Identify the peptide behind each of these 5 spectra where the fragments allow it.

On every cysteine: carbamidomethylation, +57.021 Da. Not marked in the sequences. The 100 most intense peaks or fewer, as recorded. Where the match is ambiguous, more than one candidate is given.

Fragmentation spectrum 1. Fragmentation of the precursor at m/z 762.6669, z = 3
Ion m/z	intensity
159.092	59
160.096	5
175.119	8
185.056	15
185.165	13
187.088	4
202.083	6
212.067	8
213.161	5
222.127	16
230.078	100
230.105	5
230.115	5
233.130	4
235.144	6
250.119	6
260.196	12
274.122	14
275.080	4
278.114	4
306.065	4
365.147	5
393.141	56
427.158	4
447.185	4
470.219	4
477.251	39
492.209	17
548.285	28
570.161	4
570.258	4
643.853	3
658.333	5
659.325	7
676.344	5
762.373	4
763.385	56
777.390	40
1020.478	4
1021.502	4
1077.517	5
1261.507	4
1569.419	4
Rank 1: DNYVLCNN[+0.9840]GGTGGWTQAGCLK (75%) or DNYVLCN[+0.9840]NGGTGGWTQAGCLK (15%)
Ions assigned, taking the likeliest candidate:
mz,ion
230.08,b2
159.09,immonium W
393.14,b3
777.39,y7
477.25,y4
548.29,y5
492.21,b4
274.12,internal LC
185.17,internal VL-CO
260.20,y2
212.07,b2-H2O
659.33,y6-NH3
202.08,a2
250.12,internal NY-CO
676.34,y6
160.10,immonium W M+1
1077.52,y10
230.12,internal TQ
365.15,a3
213.16,internal VL
1020.48,y9
275.08,internal CN
278.11,internal NY

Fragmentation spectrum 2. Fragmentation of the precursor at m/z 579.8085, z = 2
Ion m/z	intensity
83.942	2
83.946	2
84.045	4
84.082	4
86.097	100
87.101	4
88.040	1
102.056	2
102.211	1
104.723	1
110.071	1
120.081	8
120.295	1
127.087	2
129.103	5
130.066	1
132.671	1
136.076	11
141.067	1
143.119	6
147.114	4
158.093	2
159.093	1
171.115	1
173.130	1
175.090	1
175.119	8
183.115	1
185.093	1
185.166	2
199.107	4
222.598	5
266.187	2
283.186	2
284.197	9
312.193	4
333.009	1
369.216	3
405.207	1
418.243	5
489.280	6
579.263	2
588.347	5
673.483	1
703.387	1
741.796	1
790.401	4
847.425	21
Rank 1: [+27.9949]-IGIGSDVAGSVR (85%)
Modified residues: formylation on the N-terminus; Order not shown by the fragments: I1-G2, G9-V11
Ions assigned:
mz,ion
86.10,immonium L/I
847.43,y9
284.20,a3
175.12,y1
489.28,y5
588.35,y6
418.24,y4
87.10,immonium L/I M+1
312.19,b3
790.40,y8
199.11,b2
369.22,b4
158.09,y1-NH3
88.04,immonium D
703.39,y7
171.12,a2

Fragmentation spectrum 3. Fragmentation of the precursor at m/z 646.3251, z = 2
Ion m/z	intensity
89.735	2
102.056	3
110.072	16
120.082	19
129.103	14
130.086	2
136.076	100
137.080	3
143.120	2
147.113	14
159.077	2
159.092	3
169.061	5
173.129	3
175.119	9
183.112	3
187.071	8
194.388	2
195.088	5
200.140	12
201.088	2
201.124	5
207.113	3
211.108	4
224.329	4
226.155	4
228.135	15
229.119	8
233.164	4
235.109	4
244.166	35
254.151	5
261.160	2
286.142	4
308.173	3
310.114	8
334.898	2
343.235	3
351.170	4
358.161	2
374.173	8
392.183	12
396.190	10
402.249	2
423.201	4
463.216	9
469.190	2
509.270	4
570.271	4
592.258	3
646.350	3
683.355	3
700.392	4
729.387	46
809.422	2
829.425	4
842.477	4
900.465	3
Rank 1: [+27.9949]-VTYAELDEVPK (85%)
Modified residues: formylation on the N-terminus; Order not shown by the fragments: V1-T2, L6-E8
Ions assigned:
mz,ion
136.08,immonium Y
244.17,y2
147.11,y1
129.10,y1-H2O
392.18,b3
463.22,b4
374.17,b3-H2O
229.12,b2
201.12,a2
829.43,y7
211.11,b2-H2O
235.11,internal YA
226.16,y2-H2O
570.27,y5-NH3
700.39,y6
102.06,immonium E
683.36,y6-NH3
137.08,immonium Y M+1
900.47,y8
207.11,internal YA-CO
343.24,y3
592.26,b5
130.09,y1-NH3
358.16,internal ELD
201.09,internal AE

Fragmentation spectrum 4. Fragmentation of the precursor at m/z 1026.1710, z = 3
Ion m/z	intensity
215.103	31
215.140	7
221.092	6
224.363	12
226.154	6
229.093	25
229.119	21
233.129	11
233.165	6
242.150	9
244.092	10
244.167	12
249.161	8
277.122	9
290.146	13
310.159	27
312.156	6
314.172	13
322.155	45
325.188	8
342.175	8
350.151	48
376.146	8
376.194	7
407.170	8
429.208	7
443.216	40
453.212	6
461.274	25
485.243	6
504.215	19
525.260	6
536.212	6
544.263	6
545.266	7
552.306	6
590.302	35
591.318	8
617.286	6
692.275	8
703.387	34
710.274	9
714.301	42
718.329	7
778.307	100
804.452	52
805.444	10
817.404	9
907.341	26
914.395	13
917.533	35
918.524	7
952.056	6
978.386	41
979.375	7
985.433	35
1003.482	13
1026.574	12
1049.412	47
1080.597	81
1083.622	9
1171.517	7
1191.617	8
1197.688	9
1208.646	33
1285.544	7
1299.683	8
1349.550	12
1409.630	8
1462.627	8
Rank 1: YWGESSPYDQLTVNNLQYLTLENSLK selected as M+1 (85%)
Modified residues: none; Order not shown by the fragments: Y1-W2, P7-L16, N23-K26
Ions assigned:
mz,ion
1080.60,y9
804.45,y7
350.15,b2
322.16,a2
590.30,y5
917.53,y8
703.39,y6
1208.65,y10
461.27,y4
710.27,b6
407.17,b3
342.18,internal NNL
692.28,b6-H2O
1191.62,y10-NH3
429.21,internal TVNN
536.21,b4

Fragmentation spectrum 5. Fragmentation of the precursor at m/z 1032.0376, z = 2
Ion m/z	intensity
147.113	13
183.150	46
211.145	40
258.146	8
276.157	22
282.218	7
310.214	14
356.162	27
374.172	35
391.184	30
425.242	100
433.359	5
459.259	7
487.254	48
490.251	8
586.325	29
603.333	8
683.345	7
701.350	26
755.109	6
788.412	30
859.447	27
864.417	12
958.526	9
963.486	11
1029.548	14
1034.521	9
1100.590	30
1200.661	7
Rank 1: [+27.9949]-FTPIVDYVAAVAGQLVDEK (90%)
Modified residues: formylation on the N-terminus; Order not shown by the fragments: F1-P3, G13-Q14
Ions assigned:
mz,ion
425.24,internal PIVD
487.25,b4
183.15,internal PI-CO
211.15,internal PI
374.17,b3
391.18,y3
1100.59,y11
788.41,y7
586.33,b5
859.45,y8
356.16,b3-H2O
701.35,b6
276.16,y2
1029.55,y10
310.21,internal PIV
147.11,y1
864.42,b7
963.49,b8
958.53,y9
1034.52,b9
603.33,y5
490.25,y4
258.15,y2-H2O
683.35,b6-H2O
459.26,a4

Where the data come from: The sample is from Sordaria macrospora. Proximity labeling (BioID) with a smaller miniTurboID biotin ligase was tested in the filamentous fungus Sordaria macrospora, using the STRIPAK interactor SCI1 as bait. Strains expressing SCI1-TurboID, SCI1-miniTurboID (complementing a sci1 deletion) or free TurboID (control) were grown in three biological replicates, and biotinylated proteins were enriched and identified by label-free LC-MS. Peptides were generated by digestion with trypsin. Spectrometer: Q Exactive HF. Peaks come from MaxQuant's processed lists, in which most multiply charged fragments are given as 1+.